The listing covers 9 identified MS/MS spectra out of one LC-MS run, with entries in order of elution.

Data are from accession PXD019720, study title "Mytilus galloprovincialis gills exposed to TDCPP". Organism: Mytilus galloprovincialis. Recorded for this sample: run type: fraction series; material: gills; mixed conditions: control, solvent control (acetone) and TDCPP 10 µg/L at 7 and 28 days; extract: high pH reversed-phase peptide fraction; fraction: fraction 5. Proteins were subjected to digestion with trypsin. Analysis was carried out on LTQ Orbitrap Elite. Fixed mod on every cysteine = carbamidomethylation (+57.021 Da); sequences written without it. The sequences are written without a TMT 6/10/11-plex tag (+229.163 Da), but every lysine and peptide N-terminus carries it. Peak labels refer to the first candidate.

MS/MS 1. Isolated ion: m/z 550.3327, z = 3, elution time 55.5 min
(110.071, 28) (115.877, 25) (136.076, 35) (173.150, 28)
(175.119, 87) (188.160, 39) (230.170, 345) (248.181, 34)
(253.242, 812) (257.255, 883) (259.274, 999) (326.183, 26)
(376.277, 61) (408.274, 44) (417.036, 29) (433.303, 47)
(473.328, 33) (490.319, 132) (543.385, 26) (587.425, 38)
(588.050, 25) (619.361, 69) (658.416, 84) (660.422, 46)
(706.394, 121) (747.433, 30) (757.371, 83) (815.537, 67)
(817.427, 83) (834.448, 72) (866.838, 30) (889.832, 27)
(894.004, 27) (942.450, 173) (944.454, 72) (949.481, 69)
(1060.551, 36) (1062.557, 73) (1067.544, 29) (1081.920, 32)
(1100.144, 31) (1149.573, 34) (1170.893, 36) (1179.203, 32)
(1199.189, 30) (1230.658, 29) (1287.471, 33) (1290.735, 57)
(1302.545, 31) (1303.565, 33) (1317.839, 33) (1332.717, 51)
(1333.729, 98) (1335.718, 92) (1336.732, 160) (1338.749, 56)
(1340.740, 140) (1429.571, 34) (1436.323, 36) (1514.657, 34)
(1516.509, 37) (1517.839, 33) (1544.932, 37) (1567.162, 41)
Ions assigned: 230.170 = tag ion | 490.319 = y3 | 706.394 = y5 | 817.427 = y6-NH3 | 1062.557 = y8 | 834.448 = y6 | 619.361 = y4 | 949.481 = y7 | 815.537 = b3 | 376.277 = y1 | 433.303 = y2 | 408.274 = b3^2 | 587.425 = b1
Peptide call: KLDQSEGGK - 90%
Explained intensity: 20% | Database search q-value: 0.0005 | Order taken from the database: none

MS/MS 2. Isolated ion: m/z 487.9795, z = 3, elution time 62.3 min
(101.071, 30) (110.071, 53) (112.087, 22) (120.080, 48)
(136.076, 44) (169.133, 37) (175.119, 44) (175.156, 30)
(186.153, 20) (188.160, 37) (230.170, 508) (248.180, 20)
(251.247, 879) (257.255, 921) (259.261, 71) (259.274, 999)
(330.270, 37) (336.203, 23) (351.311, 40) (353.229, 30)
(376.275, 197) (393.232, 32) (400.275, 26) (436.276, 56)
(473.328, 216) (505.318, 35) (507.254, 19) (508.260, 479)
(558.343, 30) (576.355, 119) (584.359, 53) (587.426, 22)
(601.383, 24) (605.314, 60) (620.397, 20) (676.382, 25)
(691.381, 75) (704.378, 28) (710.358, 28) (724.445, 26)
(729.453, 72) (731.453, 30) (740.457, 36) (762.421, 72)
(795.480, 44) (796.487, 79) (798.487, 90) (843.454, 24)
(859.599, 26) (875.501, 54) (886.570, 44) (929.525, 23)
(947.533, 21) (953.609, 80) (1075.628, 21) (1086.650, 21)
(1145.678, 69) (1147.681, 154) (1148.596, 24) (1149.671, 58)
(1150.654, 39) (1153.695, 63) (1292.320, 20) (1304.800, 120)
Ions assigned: 230.170 = tag ion | 376.275 = y1 | 576.355 = y3 | 691.381 = y4 | 762.421 = y5 | 875.501 = y6 | 886.570 = b4 | 505.318 = y2 | 558.343 = y3-H2O | 587.426 = b1 | 1086.650 = b6
Peptide call: KLADAEK - 90%
Explained intensity: 17% | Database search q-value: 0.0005 | Order taken from the database: none

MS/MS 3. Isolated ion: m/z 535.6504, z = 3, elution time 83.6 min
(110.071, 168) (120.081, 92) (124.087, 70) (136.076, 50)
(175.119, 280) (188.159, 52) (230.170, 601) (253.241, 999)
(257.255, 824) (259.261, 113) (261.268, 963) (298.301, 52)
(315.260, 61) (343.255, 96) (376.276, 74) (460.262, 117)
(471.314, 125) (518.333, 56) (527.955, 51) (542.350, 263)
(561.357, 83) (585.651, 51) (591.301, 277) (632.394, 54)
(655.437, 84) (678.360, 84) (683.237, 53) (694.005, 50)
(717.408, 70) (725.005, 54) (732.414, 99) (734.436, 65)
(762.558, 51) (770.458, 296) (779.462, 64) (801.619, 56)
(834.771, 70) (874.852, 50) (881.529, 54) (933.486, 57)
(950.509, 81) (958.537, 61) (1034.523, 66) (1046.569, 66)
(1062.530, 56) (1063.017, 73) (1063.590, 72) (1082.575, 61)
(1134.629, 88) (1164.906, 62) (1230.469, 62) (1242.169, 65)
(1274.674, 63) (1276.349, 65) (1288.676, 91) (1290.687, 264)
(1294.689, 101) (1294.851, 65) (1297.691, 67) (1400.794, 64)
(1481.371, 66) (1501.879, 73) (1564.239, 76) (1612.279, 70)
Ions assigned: 230.170 = tag ion | 770.458 = b5 | 175.119 = y1 | 542.350 = b3 | 471.314 = b2 | 343.255 = b1 | 1134.629 = y8 | 655.437 = b4 | 950.509 = y6 | 1063.590 = y7 | 717.408 = y4-NH3 | 1046.569 = y7-NH3 | 734.436 = y4 | 958.537 = b7 | 315.260 = a1 | 933.486 = y6-NH3
Peptide call: LQALDTSKDR - 99%
Explained intensity: 27% | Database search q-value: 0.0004 | Order taken from the database: K8-D9

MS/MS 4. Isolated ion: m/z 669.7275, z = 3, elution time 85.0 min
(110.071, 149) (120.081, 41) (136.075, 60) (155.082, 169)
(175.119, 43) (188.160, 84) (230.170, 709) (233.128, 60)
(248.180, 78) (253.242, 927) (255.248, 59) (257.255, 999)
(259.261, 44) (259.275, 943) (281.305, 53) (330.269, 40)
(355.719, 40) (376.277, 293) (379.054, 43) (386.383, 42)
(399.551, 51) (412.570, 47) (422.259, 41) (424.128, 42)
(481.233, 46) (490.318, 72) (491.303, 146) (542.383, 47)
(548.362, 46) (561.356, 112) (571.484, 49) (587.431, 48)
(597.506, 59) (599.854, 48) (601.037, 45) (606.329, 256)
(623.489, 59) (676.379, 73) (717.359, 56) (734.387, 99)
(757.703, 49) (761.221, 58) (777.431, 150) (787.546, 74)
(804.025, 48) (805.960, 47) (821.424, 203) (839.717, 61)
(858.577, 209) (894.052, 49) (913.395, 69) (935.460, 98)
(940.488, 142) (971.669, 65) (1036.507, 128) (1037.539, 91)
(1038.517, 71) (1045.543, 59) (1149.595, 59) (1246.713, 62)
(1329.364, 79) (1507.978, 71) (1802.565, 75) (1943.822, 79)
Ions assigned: 230.170 = tag ion | 376.277 = y1 | 606.329 = y3 | 858.577 = b4 | 821.424 = y5 | 491.303 = y2 | 1036.507 = y7 | 734.387 = y4 | 935.460 = y6 | 787.546 = b3 | 971.669 = b5 | 1149.595 = y8 | 717.359 = y4-NH3 | 587.431 = b1
Peptide call: KLSAITNSQDDK - 99%
Explained intensity: 29% | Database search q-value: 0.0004 | Order taken from the database: L2-S3

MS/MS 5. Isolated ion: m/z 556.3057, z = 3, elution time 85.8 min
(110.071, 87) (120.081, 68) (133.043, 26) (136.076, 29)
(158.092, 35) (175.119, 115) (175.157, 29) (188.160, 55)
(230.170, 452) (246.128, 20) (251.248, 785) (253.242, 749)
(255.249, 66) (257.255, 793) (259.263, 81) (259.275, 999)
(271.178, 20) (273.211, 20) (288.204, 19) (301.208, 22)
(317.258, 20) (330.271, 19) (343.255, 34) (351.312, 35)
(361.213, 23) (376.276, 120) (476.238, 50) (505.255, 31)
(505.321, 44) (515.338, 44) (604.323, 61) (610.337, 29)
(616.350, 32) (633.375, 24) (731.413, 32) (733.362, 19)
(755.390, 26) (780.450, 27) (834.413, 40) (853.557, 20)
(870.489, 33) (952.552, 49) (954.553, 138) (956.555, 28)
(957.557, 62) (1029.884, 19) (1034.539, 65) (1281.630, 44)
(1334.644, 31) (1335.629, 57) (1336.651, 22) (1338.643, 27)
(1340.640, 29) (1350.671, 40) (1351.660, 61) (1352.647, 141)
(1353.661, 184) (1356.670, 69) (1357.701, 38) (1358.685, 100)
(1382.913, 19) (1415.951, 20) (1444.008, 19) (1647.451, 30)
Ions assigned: 230.170 = tag ion | 175.119 = y1 | 604.323 = y5 | 476.238 = b2 | 834.413 = y7 | 158.092 = y1-NH3 | 505.255 = y4 | 610.337 = b7^2 | 133.043 = imm C(cam) | 361.213 = b1 | 271.178 = y2-NH3 | 288.204 = y2 | 733.362 = y6
Peptide call: MDKTEVGCLR - 90%
Explained intensity: 14% | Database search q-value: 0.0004 | Order taken from the database: none

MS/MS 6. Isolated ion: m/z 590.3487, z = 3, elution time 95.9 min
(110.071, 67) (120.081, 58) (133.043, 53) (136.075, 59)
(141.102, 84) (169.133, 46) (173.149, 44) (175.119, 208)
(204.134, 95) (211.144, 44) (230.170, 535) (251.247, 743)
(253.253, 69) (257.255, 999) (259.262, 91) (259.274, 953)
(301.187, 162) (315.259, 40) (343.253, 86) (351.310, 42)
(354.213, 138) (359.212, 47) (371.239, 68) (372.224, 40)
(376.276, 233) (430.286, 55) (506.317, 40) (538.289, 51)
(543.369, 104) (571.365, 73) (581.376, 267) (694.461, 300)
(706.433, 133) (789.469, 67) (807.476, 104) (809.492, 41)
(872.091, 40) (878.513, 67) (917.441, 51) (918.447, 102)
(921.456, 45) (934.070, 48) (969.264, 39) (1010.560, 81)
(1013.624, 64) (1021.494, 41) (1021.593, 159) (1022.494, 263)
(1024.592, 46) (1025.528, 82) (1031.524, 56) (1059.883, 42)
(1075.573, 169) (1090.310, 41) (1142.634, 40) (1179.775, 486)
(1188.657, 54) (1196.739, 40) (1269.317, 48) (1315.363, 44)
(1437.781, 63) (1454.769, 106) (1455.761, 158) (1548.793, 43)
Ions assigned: 230.170 = tag ion | 694.461 = y6 | 581.376 = y5 | 175.119 = y1 | 1075.573 = b6 | 354.213 = y3-NH3 | 1010.560 = y9 | 371.239 = y3 | 878.513 = y8-H2O | 1188.657 = b7 | 538.289 = b6^2 | 809.492 = y7
Peptide call: KGDNSDIPLPVR - 99%
Explained intensity: 23% | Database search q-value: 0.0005 | Order taken from the database: K1-D3, N4-S5, P8-L9, P10-V11

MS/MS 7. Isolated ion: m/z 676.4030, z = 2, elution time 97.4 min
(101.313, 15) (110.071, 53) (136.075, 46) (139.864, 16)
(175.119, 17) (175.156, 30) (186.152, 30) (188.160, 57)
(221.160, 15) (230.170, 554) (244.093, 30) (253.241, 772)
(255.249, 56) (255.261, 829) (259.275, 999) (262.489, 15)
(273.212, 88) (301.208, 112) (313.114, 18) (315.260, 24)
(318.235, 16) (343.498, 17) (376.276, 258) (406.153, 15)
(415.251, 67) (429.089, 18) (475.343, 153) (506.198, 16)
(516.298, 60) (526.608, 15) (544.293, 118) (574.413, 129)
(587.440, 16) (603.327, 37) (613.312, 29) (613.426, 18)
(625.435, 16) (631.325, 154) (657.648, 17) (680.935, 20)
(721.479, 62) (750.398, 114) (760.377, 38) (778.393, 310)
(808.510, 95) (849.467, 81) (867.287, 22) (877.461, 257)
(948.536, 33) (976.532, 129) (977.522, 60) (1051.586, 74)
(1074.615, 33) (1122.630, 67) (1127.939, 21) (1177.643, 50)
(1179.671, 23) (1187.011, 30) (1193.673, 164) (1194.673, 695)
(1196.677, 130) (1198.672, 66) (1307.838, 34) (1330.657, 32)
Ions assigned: 230.170 = tag ion | 778.393 = b5 | 376.276 = y1 | 877.461 = b6 | 631.325 = b4 | 475.343 = y2 | 574.413 = y3 | 976.532 = b7 | 544.293 = b3 | 750.398 = a5 | 301.208 = b1 | 808.510 = y5 | 273.212 = a1 | 849.467 = a6 | 415.251 = b2 | 721.479 = y4 | 516.298 = a3 | 760.377 = b5-H2O | 603.327 = a4 | 948.536 = a7 | 613.312 = b4-H2O
Peptide call: ANESFVVK - 99%
Explained intensity: 38% | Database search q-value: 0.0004 | Order taken from the database: none

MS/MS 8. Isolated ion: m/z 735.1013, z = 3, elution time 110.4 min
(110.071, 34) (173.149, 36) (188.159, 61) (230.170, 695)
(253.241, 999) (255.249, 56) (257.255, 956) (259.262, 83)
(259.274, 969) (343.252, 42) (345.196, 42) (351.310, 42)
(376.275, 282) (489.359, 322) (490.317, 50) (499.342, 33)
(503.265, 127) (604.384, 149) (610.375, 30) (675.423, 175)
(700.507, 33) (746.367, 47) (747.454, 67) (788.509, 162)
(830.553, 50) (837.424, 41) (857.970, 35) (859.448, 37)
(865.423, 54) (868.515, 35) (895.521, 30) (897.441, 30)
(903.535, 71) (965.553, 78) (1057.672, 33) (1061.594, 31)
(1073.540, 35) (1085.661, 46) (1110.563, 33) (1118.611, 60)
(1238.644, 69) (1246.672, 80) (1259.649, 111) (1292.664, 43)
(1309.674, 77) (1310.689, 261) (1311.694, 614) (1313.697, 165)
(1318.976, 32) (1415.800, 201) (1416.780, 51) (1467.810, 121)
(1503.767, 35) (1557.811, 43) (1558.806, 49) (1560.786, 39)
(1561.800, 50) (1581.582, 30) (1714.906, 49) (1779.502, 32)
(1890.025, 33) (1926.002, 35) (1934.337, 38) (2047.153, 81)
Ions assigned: 230.170 = tag ion | 489.359 = y2 | 376.275 = y1 | 1415.800 = b10 | 675.423 = y4 | 788.509 = y5 | 604.384 = y3 | 1246.672 = y11 | 903.535 = y6 | 1118.611 = y9 | 1714.906 = b13 | 1085.661 = b6 | 343.252 = b1 | 1503.767 = y13 | 857.970 = b13^2 | 1057.672 = a6 | 700.507 = b2 | 1061.594 = y8
Peptide call: LKEQGAGGTDLADIK - 99%
Explained intensity: 29% | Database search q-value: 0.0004 | Order taken from the database: E3-Q4, G5-A6, G8-T9
Likely co-fragmented peptide: TGDAFGSLGGK/2 at m/z 734.41, with 490.317 = y3 | 503.265 = b3 | 747.454 = y6 | 865.423 = b7 | 965.553 = y8

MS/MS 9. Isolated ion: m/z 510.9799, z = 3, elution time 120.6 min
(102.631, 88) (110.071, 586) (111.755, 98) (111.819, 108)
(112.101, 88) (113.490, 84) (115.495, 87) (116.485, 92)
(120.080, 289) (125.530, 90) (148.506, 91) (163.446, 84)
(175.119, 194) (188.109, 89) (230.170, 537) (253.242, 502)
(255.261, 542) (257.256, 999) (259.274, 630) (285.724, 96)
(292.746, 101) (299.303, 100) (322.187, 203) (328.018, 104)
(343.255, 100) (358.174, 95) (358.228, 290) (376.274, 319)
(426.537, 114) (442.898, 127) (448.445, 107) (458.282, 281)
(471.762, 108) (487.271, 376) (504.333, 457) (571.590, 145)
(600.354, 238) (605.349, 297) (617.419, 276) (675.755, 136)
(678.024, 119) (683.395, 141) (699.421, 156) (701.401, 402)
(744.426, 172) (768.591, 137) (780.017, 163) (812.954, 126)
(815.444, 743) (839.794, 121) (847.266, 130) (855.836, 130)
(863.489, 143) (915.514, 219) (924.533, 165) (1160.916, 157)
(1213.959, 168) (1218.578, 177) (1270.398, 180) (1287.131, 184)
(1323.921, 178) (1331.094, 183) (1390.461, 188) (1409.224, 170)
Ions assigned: 815.444 = b5 | 230.170 = tag ion | 504.333 = y2 | 701.401 = b4 | 487.271 = b2 | 376.274 = y1 | 358.228 = b1 | 617.419 = y3 | 600.354 = b3 | 683.395 = b4-H2O
Peptide call: QELTNVLQK - 99%
Explained intensity: 27% | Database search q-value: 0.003 | Order taken from the database: none